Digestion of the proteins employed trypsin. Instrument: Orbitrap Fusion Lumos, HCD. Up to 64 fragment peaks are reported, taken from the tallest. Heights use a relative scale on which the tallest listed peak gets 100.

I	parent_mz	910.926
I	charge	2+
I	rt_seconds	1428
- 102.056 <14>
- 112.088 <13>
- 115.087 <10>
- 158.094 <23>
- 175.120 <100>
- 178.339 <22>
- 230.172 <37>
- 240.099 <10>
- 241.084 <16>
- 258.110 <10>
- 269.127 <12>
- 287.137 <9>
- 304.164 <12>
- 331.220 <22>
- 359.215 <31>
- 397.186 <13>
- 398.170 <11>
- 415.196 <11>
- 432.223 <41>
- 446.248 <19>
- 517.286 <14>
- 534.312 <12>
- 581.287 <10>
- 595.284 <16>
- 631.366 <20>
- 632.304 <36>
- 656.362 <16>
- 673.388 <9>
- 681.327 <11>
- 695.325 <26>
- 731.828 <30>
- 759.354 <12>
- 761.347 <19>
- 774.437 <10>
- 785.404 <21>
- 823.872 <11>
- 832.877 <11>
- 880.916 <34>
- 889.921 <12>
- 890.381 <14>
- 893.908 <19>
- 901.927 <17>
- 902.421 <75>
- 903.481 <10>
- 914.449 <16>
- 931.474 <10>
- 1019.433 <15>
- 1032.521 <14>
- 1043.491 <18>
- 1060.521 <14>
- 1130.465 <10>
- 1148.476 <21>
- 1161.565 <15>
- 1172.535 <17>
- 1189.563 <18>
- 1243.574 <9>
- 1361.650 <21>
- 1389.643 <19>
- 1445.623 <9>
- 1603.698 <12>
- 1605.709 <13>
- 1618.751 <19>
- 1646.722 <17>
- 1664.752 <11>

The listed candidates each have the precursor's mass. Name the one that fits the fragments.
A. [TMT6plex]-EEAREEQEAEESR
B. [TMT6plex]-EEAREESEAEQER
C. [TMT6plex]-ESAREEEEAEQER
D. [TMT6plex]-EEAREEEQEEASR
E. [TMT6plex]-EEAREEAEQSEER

Choose C, [TMT6plex]-ESAREEEEAEQER.

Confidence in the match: secure, 99%
Fragment annotation: 102.056 E immonium, 112.088 R-NH3 immonium, 158.094 y1-NH3, 175.120 y1, 230.172 tag ion, 240.099 internal EQ-H2O, 258.110 internal EQ, 287.137 y2-NH3, 304.164 y2, 331.220 a1, 359.215 b1, 415.196 y3-NH3, 432.223 y3, 446.248 b2, 517.286 b3, 595.284 b8++, 632.304 y5, 656.362 b4-NH3, 673.388 b4, 695.325 b10++, 731.828 y12++, 759.354 b11++, 761.347 y6, 785.404 b5-NH3, 823.872 b12++, 901.927 parent-H2O++, 902.421 parent-NH3++, 903.481 a6, 914.449 b6-NH3, 931.474 b6, 1019.433 y8, 1032.521 a7, 1043.491 b7-NH3, 1060.521 b7, 1130.465 y9-H2O, 1148.476 y9, 1161.565 a8, 1172.535 b8-NH3, 1189.563 b8, 1243.574 b9-NH3, 1361.650 a10, 1389.643 b10, 1445.623 y12-NH3